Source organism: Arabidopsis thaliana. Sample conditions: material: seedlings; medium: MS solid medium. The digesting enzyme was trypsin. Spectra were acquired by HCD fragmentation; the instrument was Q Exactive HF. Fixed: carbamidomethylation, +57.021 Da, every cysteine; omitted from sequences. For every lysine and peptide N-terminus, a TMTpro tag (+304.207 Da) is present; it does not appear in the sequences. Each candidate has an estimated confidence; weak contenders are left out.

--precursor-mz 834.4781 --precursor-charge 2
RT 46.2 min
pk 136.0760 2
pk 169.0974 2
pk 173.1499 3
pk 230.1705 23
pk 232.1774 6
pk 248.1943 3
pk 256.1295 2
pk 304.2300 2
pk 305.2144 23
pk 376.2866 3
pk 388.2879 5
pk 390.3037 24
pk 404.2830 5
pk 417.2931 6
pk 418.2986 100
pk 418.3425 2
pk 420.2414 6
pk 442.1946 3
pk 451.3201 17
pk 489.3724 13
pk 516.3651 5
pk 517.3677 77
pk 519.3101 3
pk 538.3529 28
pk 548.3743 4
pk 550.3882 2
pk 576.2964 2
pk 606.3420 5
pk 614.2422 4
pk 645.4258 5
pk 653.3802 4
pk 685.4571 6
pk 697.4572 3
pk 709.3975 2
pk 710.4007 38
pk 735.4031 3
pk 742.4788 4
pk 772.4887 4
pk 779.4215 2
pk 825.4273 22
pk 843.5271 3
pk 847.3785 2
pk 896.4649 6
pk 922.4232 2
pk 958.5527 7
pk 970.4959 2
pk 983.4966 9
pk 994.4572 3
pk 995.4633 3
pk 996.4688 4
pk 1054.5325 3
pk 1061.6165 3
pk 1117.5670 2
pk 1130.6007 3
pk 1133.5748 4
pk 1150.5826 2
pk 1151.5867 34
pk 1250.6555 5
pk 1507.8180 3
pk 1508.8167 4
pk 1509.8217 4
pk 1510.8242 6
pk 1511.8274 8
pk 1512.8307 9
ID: LVPASAN[Deamidated]GDSK
Probability correct: 99%
Molecular formula: C60[13C]14H124N14[15N]4O24; Calculated mass: 1666.9387 Da; Precursor mass error: +1.8 ppm; Matched intensity: 73%; Cleavages seen: 10 of 10; Neutral mass: 1666.942 Da
Explained peaks:
418.2986  b1
517.3677  b2
710.4007  y4
1151.5867  y9
538.3529  y2
390.3037  a1
305.2144  tag ion
825.4273  y5
451.3201  y1
489.3724  a2
983.4966  y7
958.5527  b7
896.4649  y6
685.4571  b4
1250.6555  y10
653.3802  y3
1133.5748  y9-H2O
772.4887  b5
1054.5325  y8
843.5271  b6
442.1946  int(PASAN[Deamidated])
1130.6007  b9
256.1295  int(PAS)
169.0974  int(PA)
576.2964  y9++